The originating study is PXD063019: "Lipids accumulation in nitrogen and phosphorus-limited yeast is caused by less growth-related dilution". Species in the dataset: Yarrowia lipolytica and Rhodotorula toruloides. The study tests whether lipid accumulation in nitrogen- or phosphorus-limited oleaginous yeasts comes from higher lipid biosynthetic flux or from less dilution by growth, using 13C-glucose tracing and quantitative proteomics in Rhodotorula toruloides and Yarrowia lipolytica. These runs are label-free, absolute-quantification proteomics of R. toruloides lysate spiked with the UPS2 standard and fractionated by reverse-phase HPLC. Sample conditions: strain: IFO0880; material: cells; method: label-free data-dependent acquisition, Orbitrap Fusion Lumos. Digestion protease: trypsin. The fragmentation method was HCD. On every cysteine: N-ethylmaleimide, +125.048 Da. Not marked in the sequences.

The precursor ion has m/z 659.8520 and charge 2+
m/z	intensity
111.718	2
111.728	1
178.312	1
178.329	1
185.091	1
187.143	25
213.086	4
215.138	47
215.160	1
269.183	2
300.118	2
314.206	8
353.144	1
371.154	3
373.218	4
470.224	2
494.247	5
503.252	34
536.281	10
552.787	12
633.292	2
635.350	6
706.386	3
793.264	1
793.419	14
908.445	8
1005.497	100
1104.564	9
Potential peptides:
1. TLVPDSAVYPTR (prob. 99%)
PTMs: none | Formula: C59H95N15O19 | Monoisotopic mass: 1317.6929 Da | Mass error: -2.6 ppm | Explained intensity: 96% | Protein match: BY PROTMAP: gi|472587848|gb|EMS25344.1| D-amino-acid oxidase [Rhodosporidium toruloides NP11] gi|647401650|emb|CDR48034.1| RHTO0S15e05270g1_1 [Rhodosporidium toruloides] (FGENESH: predicted gene_7.322, A0A0K3CLI5) | Position in protein: 200-211 | Species: Rhodotorula toruloides | Observed mass: 1317.689 Da
Assigned peaks:
ion	m/z
internal PD-CO	185.091
a2	187.143
internal PD	213.086
b2	215.138
internal PDS	300.118
b3	314.206
internal PDSA	371.154
y3	373.218
internal PDSAV	470.224
y9-H2O++	494.247
y9++	503.252
y4	536.281
y10++	552.787
y5	635.350
y6	706.386
y7	793.419
y8	908.445
y9	1005.497
y10	1104.564